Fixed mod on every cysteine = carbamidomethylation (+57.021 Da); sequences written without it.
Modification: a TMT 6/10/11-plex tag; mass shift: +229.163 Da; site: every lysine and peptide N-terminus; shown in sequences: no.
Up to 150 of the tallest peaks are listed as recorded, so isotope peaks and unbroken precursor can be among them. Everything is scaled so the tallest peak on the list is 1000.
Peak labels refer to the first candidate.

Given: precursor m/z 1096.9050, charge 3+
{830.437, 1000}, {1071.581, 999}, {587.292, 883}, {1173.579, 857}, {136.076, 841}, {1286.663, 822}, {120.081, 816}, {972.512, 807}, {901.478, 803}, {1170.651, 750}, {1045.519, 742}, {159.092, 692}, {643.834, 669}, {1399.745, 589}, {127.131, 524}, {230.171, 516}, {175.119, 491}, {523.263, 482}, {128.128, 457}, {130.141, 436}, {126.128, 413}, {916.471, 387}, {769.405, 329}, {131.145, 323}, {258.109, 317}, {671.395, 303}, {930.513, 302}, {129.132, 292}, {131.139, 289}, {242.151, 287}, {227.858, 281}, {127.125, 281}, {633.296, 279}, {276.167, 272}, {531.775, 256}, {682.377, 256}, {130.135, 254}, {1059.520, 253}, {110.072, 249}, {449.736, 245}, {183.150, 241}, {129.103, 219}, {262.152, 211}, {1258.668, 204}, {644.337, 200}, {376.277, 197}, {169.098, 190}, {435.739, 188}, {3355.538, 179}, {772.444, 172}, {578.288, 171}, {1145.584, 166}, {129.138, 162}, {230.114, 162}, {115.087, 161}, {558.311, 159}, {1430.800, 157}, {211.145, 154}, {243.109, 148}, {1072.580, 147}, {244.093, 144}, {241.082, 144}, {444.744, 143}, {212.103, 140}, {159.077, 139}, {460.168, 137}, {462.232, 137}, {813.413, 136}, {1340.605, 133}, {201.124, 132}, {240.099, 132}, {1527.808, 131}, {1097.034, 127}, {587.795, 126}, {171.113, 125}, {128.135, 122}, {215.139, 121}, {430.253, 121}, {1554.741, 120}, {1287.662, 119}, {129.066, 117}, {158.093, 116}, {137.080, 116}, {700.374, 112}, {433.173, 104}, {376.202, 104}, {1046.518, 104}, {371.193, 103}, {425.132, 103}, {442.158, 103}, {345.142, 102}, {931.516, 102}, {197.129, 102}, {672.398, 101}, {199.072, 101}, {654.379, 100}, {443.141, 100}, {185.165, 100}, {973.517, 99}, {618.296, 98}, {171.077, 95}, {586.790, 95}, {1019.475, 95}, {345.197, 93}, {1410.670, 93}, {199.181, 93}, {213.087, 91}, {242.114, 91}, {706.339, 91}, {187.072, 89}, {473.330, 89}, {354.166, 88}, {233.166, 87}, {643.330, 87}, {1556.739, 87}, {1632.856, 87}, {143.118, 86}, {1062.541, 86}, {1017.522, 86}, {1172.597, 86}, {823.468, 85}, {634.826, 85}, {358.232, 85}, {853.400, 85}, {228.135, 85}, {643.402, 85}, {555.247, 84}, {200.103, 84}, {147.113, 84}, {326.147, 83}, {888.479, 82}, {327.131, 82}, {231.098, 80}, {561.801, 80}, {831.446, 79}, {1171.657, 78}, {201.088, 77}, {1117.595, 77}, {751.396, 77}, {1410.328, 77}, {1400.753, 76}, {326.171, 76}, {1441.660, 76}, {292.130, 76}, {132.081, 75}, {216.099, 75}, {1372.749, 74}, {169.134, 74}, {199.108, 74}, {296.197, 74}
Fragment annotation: 110.072 H immonium, 120.081 F immonium, 126.128 reporter ion, 127.125 reporter ion, 127.131 reporter ion, 128.128 reporter ion, 128.135 reporter ion, 129.132 reporter ion, 129.138 reporter ion, 130.135 reporter ion, 130.141 reporter ion, 131.139 reporter ion, 131.145 reporter ion, 143.118 internal-VA-28, 158.093 y1-17, 169.098 internal-AP, 171.113 internal-VA, 175.119 y1, 183.150 internal-PL-28, 197.129 internal-LT-18, 211.145 internal-PL, 213.087 internal-ET-18, 215.139 internal-LT, 216.099 internal-TN, 230.114 internal-EQ-28, 230.171 intact tag, 231.098 internal-ET, 240.099 internal-EQ-18, 242.151 internal-QL, 244.093 internal-NE, 258.109 internal-EQ, 276.167 y2, 327.131 internal-QES-18, 345.142 internal-QES, 371.193 internal-EQL, 376.202 b5-18(2+), 430.253 b2, 449.736 b6-18(2+), 460.168 internal-QESD, 523.263 b7(2+), 578.288 b8-18(2+), 587.292 b8(2+), 587.795 b8(2+)+i, 634.826 b9-18(2+), 643.834 b9(2+), 644.337 b9(2+)+i, 654.379 a4, 682.377 b4, 700.374 b10(2+), 751.396 b5-18, 769.405 b5, 813.413 y7-17, 830.437 y7, 831.446 y7+i, 888.479 a6, 901.478 y8, 916.471 b6, 972.512 y9, 973.517 y9+i, 1017.522 a7, 1045.519 b7, 1046.518 b7+i, 1071.581 y10, 1072.580 y10+i, 1145.584 a8, 1170.651 y11, 1171.657 y11+i, 1173.579 b8, 1258.668 a9, 1286.663 b9, 1287.662 b9+i, 1399.745 b10, 1400.753 b10+i, 1430.800 y13, 1527.808 b11, 1632.856 y15
Putative IDs:
  AEH[Oxidation]VSFEQLLQESDFLVVAAPLTNETR | likely, 75%
Neutral mass: 3287.693 Da

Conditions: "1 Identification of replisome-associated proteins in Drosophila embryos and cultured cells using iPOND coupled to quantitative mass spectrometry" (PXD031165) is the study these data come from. The origin of the sample is Drosophila melanogaster. Experimental condition: extract: iPOND streptavidin pull-down of EdU-labelled nascent chromatin; multiplexed conditions: EdU pulse and thymidine chase replicates. Protease for the digest: trypsin. Dissociation method: HCD.